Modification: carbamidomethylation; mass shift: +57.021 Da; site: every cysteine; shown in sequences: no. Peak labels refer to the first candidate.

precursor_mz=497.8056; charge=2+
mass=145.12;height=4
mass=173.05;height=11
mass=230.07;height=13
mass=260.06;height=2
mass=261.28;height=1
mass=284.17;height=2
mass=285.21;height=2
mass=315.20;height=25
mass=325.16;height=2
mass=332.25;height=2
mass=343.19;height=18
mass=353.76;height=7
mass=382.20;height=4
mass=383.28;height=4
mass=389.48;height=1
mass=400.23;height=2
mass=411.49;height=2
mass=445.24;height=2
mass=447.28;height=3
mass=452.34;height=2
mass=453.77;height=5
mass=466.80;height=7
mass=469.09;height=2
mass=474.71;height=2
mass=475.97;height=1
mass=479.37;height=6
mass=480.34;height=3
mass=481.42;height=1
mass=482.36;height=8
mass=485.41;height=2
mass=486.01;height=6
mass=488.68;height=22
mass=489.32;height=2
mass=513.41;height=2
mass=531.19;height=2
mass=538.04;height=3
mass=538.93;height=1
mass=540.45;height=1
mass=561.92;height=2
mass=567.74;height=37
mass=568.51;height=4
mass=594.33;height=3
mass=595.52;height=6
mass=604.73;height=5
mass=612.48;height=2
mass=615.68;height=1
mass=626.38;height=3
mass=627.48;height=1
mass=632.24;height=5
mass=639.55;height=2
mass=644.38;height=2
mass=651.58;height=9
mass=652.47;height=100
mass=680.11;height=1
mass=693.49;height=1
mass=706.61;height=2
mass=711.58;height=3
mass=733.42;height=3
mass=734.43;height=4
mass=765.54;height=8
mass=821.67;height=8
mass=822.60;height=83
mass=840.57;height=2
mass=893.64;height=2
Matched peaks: y(2) at 284.17, y(4) at 482.36, y(5) at 595.52, y(6) at 652.47, y(7) at 765.54, y(8) at 822.60, y(9) at 893.64, y(9)++ at 447.28, b(2) at 173.05, b(3) at 230.07, b(4) at 343.19, b(5) at 400.23, b(6) at 513.41, b(7) at 612.48, b(8) at 711.58, b(9) at 840.57, b(5)-H2O at 382.20, b(7)-H2O at 594.33, a(2) at 145.12, a(4) at 315.20, p-H2O++ at 488.68
Proposed peptide: TAGIGIVVEK(+8.01)
Reliability: 99%
Formula: C38[13C]6H79N9[15N]2O14 | Calculated mass: 993.5950 Da | Explained intensity: 67% | Cleavages seen: 9 of 9

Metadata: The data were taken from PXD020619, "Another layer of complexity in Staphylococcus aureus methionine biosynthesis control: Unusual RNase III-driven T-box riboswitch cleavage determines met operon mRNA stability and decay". In terms of species, the sample is from Staphylococcus aureus subsp. aureus str. Newman. The peptides result from digestion with trypsin. Fragmentation technique: CID. Fragments were measured at unit resolution, so match them within 0.5 m/z.